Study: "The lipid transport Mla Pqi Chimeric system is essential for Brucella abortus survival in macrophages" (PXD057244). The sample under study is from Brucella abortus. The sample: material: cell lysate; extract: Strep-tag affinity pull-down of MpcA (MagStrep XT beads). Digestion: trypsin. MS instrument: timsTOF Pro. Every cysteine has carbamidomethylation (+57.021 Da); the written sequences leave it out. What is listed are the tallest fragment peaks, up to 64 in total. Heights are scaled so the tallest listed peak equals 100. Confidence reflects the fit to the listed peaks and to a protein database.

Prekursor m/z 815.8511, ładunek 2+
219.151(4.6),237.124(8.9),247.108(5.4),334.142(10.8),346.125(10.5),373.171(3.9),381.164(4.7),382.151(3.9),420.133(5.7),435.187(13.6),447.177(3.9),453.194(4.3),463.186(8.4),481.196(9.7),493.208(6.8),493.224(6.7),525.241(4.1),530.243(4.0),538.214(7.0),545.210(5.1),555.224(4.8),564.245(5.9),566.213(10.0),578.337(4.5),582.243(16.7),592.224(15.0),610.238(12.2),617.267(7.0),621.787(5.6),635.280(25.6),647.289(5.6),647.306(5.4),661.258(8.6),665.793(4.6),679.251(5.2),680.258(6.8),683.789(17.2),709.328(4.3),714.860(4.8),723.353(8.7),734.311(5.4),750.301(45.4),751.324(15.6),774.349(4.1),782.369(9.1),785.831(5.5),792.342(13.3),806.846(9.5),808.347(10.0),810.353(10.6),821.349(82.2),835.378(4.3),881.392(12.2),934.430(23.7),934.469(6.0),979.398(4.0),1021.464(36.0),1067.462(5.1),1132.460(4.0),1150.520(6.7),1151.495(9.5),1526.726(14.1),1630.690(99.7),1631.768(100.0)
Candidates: {"YTSEESLADAADCAK": "high, 99%"}
Formula: C66H103N17O29S | Explained intensity: 61% | Bonds covered: 10 of 14 | Taxon: Brucella abortus | Residues whose order the peaks leave open: S3-E4, D12-K15
Peak annotations:
219.151(4.6) ?,237.124(8.9) a2,247.108(5.4) b2-H2O,334.142(10.8) b3-H2O,346.125(10.5) internal SEE,373.171(3.9) ?,381.164(4.7) ?,382.151(3.9) ?,420.133(5.7) ?,435.187(13.6) ?,447.177(3.9) ?,453.194(4.3) ?,463.186(8.4) b4-H2O,481.196(9.7) b4,493.208(6.8) y4,493.224(6.7) ?,525.241(4.1) ?,530.243(4.0) ?,538.214(7.0) ?,545.210(5.1) ?,555.224(4.8) ?,564.245(5.9) y5,566.213(10.0) ?,578.337(4.5) ?,582.243(16.7) a5,592.224(15.0) b5-H2O,610.238(12.2) b5,617.267(7.0) y6-H2O,621.787(5.6) ?,635.280(25.6) y6,647.289(5.6) ?,647.306(5.4) ?,661.258(8.6) ?,665.793(4.6) ?,679.251(5.2) b6-H2O,680.258(6.8) ?,683.789(17.2) y13++,709.328(4.3) ?,714.860(4.8) ?,723.353(8.7) ?,734.311(5.4) y14++,750.301(45.4) y7,751.324(15.6) ?,774.349(4.1) ?,782.369(9.1) ?,785.831(5.5) ?,792.342(13.3) b7-H2O,806.846(9.5) precursor-H2O++,808.347(10.0) ?,810.353(10.6) b7,821.349(82.2) y8,835.378(4.3) ?,881.392(12.2) b8,934.430(23.7) y9,934.469(6.0) ?,979.398(4.0) ?,1021.464(36.0) y10,1067.462(5.1) b10,1132.460(4.0) ?,1150.520(6.7) y11,1151.495(9.5) ?,1526.726(14.1) ?,1630.690(99.7) precursor,1631.768(100.0) ?